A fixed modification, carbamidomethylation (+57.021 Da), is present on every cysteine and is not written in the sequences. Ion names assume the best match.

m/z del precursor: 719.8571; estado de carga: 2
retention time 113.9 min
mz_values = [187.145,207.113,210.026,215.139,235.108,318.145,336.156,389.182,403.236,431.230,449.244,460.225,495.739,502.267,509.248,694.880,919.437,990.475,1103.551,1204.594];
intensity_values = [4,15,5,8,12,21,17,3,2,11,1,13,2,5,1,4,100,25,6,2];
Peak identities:
509.248,y4
919.437,y8
460.225,y8^2
990.475,y9
495.739,y9^2
1103.551,y10
1204.594,y11
235.108,b2
336.156,b3
449.244,b4
318.145,b3-H2O
431.230,b4-H2O
502.267,b5-H2O
207.113,a2
187.145,int. TL-CO
215.139,int. TL
Peptide call: SFTLAPNAQYGNR
Estimated probability: 90%
Alternative assignments: none close
Mods: none
Elemental formula: C63H95N19O20
Calculated mass: 1437.7001 Da
Mass error: -0.3 ppm
Intensity explained: 95%
Bonds covered: 5 of 12
Protein match: N-acetylmuramoyl-L-alanine amidase AmiC (amiC, Q88DD0)
Neutral mass: 1437.700 Da
Residues the ladder does not order: S1-F2, P6-Q9, Y10-R13

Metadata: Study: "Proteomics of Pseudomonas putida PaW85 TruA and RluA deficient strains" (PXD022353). The specimen is from Pseudomonas putida KT2440. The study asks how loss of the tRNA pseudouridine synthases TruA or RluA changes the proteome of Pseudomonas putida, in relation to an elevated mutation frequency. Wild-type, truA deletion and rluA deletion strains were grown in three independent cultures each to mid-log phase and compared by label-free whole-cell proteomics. Experimental condition: strain: PaW85 (KT2440 isogenic); material: whole cells; genotype: truA deletion; medium: M9 glucose + casamino acids; time: mid-log phase. Digestion was done with trypsin. These spectra were measured on LTQ Orbitrap XL.